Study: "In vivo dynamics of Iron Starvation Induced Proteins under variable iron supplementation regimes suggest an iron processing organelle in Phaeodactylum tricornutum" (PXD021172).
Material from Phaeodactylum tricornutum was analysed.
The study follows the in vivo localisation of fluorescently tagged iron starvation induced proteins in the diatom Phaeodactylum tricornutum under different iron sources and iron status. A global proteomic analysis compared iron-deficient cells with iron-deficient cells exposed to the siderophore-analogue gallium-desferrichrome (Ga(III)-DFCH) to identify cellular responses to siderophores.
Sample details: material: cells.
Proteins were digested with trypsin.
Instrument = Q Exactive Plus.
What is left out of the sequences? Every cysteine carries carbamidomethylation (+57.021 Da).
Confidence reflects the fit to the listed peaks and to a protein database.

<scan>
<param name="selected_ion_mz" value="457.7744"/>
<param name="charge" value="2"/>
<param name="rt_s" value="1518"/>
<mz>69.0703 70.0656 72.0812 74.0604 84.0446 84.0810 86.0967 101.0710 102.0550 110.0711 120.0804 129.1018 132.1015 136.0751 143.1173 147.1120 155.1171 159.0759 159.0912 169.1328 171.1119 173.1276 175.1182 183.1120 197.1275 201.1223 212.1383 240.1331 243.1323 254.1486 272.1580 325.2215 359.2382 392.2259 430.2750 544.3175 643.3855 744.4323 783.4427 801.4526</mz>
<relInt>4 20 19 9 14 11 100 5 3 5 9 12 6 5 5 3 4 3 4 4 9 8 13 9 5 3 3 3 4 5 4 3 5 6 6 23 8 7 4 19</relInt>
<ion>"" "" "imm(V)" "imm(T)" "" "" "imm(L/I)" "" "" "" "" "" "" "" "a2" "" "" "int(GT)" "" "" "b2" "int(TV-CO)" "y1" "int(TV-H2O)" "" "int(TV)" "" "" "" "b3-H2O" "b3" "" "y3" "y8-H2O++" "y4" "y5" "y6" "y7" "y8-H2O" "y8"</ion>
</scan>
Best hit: IGTVNAALR
Certainty: 0.99
Runners-up: none close
Elemental formula: C39H71N13O12
Theoretical neutral mass: 913.5345 Da
Matched intensity: 68%
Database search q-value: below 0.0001
Protein match: GST C-terminal domain-containing protein (PTTT1_LOCUS1626, A0A8J9WYI7)
Taxon: Phaeodactylum tricornutum
Measured neutral mass: 913.534 Da